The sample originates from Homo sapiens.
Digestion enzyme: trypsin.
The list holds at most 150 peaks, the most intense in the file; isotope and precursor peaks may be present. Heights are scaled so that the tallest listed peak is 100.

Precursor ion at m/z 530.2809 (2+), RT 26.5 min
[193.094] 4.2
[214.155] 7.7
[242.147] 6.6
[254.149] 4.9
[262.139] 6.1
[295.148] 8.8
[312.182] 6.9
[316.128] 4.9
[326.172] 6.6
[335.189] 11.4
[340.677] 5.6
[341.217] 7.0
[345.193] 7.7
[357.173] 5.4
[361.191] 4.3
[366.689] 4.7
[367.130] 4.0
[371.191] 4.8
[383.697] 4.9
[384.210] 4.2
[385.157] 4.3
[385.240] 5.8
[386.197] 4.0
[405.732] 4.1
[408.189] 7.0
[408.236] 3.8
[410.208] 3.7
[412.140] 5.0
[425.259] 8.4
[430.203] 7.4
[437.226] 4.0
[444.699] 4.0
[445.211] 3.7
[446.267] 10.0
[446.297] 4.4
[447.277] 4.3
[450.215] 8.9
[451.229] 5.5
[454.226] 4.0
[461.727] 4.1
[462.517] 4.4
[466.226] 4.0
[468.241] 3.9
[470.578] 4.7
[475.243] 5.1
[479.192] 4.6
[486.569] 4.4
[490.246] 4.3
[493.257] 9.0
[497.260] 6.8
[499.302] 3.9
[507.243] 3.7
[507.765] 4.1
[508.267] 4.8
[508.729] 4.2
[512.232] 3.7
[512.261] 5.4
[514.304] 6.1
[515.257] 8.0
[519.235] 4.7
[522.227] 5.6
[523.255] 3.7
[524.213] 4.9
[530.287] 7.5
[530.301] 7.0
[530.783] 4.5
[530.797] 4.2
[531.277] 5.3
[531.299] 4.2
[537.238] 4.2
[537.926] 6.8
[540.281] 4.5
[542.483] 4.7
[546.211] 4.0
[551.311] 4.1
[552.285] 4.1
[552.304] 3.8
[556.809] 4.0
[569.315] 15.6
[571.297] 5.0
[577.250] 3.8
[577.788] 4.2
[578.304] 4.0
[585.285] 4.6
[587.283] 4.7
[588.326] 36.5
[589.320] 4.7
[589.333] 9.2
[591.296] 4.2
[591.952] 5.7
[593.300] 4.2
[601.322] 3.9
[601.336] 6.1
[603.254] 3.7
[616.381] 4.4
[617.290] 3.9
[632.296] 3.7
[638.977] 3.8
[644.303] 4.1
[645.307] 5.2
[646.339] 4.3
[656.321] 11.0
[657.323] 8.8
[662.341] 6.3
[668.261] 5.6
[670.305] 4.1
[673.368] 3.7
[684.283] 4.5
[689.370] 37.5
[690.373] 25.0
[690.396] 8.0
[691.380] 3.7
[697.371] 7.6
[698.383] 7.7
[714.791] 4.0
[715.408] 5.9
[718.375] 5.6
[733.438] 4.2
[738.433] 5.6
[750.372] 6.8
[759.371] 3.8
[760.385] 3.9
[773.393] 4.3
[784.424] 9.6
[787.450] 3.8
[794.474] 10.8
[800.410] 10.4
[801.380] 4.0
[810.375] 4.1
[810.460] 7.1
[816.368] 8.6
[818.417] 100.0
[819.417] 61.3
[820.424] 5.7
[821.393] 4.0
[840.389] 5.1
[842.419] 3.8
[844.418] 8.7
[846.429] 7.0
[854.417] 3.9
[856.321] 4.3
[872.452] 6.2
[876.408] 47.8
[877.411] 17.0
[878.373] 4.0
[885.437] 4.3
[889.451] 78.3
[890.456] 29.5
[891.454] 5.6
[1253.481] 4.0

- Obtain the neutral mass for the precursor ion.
  By the relation M = (m/z − 1.00728) × 2, M is 1058.547 Da.

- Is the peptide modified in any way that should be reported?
  Yes. Mods: carbamidomethylation on the N-terminus.

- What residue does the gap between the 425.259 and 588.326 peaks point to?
  The gap equals 163.067 and corresponds to tyrosine (Y), which has a residue mass of 163.063.

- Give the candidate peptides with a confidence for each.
  1. (+57.02)-LAETYLHR, probability 85%

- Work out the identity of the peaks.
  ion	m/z
a2	214.16
b2	242.15
y2-NH3	295.15
y2	312.18
y5(2+)	345.19
b3	371.19
y3-NH3	408.24
y3	425.26
b4-H2O	454.23
internal ETYL	507.24
internal TYLH	515.26
y4-NH3	571.30
y4	588.33
y4+i	589.33
b5-H2O	617.29
y5	689.37
y5+i	690.37
y5+2i	691.38
y6-H2O	800.41
y6-NH3	801.38
y6	818.42
y6+i	819.42
y6+2i	820.42
b7	885.44
y7	889.45
y7+i	890.46
y7+2i	891.45

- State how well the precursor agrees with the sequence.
  Referenced to the computed m/z of 530.2827, the error is -3.4 ppm.

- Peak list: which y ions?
  y2, y3, y4, y5, y6 and y7.